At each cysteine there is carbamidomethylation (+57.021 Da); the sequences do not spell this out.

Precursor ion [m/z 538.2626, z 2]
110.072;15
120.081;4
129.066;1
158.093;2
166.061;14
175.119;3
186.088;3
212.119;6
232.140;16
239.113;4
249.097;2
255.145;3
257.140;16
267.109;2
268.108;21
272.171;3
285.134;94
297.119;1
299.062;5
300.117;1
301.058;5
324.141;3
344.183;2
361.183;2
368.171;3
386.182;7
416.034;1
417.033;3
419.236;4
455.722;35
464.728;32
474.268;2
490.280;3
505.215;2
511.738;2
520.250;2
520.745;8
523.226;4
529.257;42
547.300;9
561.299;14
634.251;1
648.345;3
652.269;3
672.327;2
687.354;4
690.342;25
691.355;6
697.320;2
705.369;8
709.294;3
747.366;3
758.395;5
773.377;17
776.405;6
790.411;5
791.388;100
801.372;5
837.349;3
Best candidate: FHTESLQ(+0.98)GR 99%
PTMs: deamidation on Q7; Elemental formula: C46H70N14O16; Backbone bonds with an ion: 8 of 8; Protein match: Protein HEXIM2 (HEXIM2, Q96MH2); Protein's organism: Homo sapiens; Precursor neutral mass: 1074.511 Da; Order not shown by the fragments: none
Ion assignments: y1 +R (175.119); y2 +G (232.140); y3 +Q(+0.98) (361.183); y4 +L (474.268); y5 +S (561.299); y6 +E (690.342); y7 +T (791.388); y8++ +H (464.728); b2 +FH (285.134); b3 +T (386.182); y1-NH3 (158.093); y6-H2O (672.327); y7-H2O (773.377); y8-H2O++ (455.722); b3-H2O (368.171); a2 (257.140); prec-H2O++ (529.257); internal-HT (239.113); imm(H) (110.072); imm(F) (120.081)

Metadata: Sample: Homo sapiens. Proteins were digested with trypsin. Precursors were fragmented using HCD.